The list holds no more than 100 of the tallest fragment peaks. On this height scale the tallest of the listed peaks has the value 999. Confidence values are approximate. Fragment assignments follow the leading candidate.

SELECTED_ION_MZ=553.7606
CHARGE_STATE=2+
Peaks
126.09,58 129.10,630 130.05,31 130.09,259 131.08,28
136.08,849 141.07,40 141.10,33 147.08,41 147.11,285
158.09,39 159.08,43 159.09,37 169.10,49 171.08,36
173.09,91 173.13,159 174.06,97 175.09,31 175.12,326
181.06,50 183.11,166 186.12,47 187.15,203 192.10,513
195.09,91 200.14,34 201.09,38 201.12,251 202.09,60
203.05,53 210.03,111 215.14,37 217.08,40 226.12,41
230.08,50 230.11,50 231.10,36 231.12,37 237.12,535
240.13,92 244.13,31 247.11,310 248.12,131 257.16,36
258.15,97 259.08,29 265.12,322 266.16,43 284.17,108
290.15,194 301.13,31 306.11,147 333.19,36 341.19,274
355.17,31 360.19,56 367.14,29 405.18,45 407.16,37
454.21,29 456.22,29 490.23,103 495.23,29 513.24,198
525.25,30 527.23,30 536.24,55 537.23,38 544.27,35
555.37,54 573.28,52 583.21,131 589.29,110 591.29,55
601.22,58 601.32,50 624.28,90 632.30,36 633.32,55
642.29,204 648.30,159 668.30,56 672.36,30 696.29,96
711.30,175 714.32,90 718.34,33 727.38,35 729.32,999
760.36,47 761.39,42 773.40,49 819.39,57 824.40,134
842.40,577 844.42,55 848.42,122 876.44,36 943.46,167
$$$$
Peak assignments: y1 = 147.11, y2 = 284.17, y3 = 341.19, y4 = 456.22, y5 = 513.24, y6 = 642.29, y7 = 729.32, y8 = 842.40, y9 = 943.46, b2 = 265.12, y1-H2O = 129.10, y1-NH3 = 130.09, y2-H2O = 266.16, y5-H2O = 495.23, y6-H2O = 624.28, y7-H2O = 711.30, y8-H2O = 824.40, b2-H2O = 247.11, b3-H2O = 360.19, a2 = 237.12, int(IS-CO) = 173.13, int(IS-H2O) = 183.11, int(TI-CO) = 187.15, int(GH) = 195.09, int(IS) = 201.12, int(TI) = 215.14, int(SE) = 217.08, int(GDGH) = 367.14, Y immonium = 136.08
ID: YTISEGDGHK [confident]
Chemical formula: C47H71N13O18
Theoretical neutral mass: 1105.5040 Da
Precursor mass error: +2.4 ppm
Backbone bonds with an ion: 9 of 9
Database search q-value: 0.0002
Residues whose order the peaks leave open: none

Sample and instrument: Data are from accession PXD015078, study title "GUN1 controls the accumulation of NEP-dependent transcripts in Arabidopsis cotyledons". Sample source (organism): Arabidopsis thaliana. Soluble protein extracts from 6-day-old seedlings grown on plates with or without the plastid translation inhibitor lincomycin were analysed by DDA proteomics to find chloroplast transit peptide fragments. Wild type and gun1 mutants were compared; the runs here are wild type (Col-0) only. Recorded for this sample: strain: Col-0; genotype: wild type; material: seedlings (cotyledons); treatment: lincomycin; time: 6 days after sowing; extract: soluble protein fraction. The digesting enzyme was trypsin. For these measurements the instrument was Q Exactive.